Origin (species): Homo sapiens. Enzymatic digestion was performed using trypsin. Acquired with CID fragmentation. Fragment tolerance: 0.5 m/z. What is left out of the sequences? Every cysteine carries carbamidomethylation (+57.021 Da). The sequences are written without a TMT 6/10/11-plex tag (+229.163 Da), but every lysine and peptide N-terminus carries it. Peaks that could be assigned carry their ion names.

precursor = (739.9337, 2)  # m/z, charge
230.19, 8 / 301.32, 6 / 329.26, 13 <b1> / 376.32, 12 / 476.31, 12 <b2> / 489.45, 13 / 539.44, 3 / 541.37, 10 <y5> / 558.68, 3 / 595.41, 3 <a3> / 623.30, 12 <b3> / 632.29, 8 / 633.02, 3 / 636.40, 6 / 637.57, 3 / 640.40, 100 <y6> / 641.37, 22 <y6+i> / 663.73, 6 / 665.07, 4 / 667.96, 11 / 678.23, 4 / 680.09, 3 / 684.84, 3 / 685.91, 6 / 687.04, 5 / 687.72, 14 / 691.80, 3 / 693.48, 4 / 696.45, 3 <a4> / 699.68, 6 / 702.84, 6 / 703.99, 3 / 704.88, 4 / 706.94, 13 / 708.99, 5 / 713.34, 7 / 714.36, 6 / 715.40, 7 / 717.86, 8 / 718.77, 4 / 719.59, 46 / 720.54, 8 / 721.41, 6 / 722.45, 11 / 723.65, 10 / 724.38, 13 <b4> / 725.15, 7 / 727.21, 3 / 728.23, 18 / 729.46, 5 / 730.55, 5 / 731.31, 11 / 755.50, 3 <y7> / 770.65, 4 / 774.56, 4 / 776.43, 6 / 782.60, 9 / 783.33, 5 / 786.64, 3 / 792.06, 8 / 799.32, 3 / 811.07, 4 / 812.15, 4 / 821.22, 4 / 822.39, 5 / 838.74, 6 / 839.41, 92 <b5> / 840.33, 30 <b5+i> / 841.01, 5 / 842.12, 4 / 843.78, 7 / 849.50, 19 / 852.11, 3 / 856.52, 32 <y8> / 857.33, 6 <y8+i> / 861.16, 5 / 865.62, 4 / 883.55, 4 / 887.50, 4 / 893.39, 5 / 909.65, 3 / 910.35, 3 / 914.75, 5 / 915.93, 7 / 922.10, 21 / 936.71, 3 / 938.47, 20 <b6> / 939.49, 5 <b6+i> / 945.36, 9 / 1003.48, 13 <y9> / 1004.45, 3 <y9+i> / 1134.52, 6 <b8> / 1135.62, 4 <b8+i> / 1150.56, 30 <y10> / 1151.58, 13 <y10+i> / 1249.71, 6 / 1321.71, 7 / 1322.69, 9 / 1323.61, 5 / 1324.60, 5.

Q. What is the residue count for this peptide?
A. Its length is 11 residues.

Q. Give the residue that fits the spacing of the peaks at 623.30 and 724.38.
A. Observed 101.08, residue mass 101.05, matched to threonine (T).

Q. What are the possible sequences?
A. VFFTDVPVIGR - 0.99

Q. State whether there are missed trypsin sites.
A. No.

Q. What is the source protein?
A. Solute carrier family 35 member E2B (SLC35E2B, P0CK96), residues 275 to 285.

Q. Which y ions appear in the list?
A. y5, y6, y7, y8, y9 and y10.

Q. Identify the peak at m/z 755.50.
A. mz=755.50; ion=y7; description=the last 7 residues (DVPVIGR), charge 1+